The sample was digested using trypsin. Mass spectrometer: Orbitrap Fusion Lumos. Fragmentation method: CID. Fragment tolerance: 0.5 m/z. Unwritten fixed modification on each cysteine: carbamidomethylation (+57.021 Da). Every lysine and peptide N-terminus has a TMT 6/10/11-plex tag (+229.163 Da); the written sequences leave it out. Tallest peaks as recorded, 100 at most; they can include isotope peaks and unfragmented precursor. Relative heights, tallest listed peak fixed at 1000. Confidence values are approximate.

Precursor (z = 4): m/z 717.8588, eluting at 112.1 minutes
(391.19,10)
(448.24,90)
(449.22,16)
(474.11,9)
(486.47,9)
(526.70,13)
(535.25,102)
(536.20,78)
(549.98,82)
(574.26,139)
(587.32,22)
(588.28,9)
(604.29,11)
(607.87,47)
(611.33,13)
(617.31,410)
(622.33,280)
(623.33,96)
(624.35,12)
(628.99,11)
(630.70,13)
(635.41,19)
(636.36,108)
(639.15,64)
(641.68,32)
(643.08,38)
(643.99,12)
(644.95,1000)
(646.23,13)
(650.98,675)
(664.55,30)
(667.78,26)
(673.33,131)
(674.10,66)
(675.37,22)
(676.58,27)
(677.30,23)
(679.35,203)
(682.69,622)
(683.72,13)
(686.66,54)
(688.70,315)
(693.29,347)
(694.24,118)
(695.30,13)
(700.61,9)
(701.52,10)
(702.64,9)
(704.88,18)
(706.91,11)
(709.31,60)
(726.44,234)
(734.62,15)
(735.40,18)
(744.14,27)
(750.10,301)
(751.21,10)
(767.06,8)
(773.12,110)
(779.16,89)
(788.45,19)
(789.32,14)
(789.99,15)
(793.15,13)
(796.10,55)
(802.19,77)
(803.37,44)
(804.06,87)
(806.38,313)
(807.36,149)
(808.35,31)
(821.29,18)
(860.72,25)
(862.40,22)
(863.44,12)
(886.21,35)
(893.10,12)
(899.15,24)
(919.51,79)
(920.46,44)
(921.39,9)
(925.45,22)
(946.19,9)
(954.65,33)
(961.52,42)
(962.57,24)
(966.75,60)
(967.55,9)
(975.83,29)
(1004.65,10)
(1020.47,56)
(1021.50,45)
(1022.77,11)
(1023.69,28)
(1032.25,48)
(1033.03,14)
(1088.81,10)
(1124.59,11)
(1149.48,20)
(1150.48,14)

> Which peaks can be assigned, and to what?
448.24 [y4]; 449.22 [y4 13C]; 535.25 [y5]; 549.98 [b7^2]; 574.26 [b12^3]; 587.32 [b3]; 588.28 [b3 13C]; 617.31 [b13^3]; 622.33 [y6]; 623.33 [y6 13C]; 650.98 [b14^3]; 675.37 [y7-18]; 688.70 [b15^3]; 693.29 [y7]; 694.24 [y7 13C]; 806.38 [y8]; 807.36 [y8 13C]; 862.40 [b5]; 863.44 [b5 13C]; 919.51 [y9]; 920.46 [y9 13C]; 954.65 [y17^2]; 961.52 [b6]; 962.57 [b6 13C]; 1020.47 [y10]; 1021.50 [y10 13C]; 1032.25 [b15^2]

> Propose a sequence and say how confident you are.
DEIFQVHWSPHNETILASSGTDR, probability 99%